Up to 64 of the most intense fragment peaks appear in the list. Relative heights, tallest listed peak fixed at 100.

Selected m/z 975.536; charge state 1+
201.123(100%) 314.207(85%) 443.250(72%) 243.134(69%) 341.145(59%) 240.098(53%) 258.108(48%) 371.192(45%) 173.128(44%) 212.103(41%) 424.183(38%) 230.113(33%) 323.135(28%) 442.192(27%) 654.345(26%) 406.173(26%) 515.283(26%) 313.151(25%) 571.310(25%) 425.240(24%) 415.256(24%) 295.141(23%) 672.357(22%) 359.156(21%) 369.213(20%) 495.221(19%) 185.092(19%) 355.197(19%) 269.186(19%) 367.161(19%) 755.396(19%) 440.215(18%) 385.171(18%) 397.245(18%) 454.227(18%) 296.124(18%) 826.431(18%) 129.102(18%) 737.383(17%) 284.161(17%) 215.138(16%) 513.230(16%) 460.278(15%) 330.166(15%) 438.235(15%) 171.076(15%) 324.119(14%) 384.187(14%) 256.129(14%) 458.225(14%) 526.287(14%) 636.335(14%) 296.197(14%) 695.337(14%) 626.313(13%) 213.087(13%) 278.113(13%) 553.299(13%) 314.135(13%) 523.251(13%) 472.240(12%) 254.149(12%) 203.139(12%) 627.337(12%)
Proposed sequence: SLIEQTTAL
Estimated confidence: 0.98
Alternatives: n/a
Mods: none; Molecular formula: C42H74N10O16; Cleavages seen: 6 of 8; Organism: Homo sapiens; Precursor neutral mass: 974.529 Da
Annotation:
173.128: a2
201.123: b2
203.139: y2
314.207: b3
341.145: int EQT-18
359.156: int EQT
371.192: int IEQ
415.256: a4
425.240: b4-18
443.250: b4
472.240: int IEQT
515.283: y5-18
553.299: b5-18
571.310: b5
654.345: b6-18
672.357: b6
755.396: b7-18
826.431: b8-18

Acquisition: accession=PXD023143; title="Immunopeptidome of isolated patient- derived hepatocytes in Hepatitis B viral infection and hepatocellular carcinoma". This sample is of Homo sapiens origin. Experimental condition: extract: HLA-I bound peptides (immunoprecipitation). The peptides under study were measured in the absence of a protease digestion step. Instrument: Orbitrap Fusion Lumos; fragmentation: HCD.